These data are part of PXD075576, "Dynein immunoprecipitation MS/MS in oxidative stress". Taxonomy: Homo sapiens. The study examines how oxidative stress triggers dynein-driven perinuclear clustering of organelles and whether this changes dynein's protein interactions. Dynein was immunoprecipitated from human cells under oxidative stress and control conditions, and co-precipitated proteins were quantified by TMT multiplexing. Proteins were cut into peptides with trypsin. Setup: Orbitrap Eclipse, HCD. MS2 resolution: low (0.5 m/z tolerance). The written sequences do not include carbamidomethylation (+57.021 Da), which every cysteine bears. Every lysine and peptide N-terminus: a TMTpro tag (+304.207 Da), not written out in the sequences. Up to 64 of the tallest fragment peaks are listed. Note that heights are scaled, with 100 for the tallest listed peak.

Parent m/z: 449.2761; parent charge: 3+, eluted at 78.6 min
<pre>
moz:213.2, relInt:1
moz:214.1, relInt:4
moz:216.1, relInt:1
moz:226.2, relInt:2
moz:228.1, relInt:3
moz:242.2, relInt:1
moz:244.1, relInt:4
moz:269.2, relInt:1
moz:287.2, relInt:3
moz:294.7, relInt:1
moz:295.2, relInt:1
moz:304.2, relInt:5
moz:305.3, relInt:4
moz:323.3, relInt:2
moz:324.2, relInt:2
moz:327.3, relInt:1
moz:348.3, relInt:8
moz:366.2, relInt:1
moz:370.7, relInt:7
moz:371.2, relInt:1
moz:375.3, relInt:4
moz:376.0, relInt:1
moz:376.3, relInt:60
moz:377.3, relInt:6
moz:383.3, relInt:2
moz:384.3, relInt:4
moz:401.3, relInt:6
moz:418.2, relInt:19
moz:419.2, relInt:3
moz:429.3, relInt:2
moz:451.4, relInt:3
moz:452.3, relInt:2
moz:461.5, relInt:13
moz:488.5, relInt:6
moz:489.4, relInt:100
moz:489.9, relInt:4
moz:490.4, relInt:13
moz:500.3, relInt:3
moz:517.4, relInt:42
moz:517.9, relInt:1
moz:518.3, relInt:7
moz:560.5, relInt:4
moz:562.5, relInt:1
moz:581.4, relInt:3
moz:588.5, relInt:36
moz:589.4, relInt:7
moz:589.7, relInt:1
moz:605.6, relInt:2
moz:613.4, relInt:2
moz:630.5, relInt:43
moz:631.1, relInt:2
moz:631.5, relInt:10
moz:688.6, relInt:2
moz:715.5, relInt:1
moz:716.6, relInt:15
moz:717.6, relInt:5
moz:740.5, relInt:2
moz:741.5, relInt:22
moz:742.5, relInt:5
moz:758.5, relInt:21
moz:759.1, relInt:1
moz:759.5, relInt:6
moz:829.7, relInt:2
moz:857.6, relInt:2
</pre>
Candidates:
1. AIVQLVNER (99%)
Formula: C53[13C]7H105N15[15N]2O17 | Calculated monoisotopic mass: 1344.8050 Da | Precursor mass error: +1.1 ppm | Share of listed intensity explained: 79% | Backbone bonds with an ion: 7 of 8 | Protein match: Platelet-activating factor acetylhydrolase IB subunit alpha1 (PAFAH1B3, Q15102) | Stretches of unproven order: E8-R9
Fragment ions: 304.2 [y2], 348.3 [a1], 376.3 [b1], 377.3 [b1 isotope], 401.3 [y3-NH3], 418.2 [y3], 419.2 [y3 isotope], 429.3 [y7++], 461.5 [a2], 489.4 [b2], 500.3 [y4-NH3], 517.4 [y4], 560.5 [a3], 588.5 [b3], 589.4 [b3 isotope], 630.5 [y5], 716.6 [b4], 717.6 [b4 isotope], 740.5 [y6-H2O], 741.5 [y6-NH3], 742.5 [y6-NH3 isotope], 758.5 [y6], 829.7 [b5], 857.6 [y7]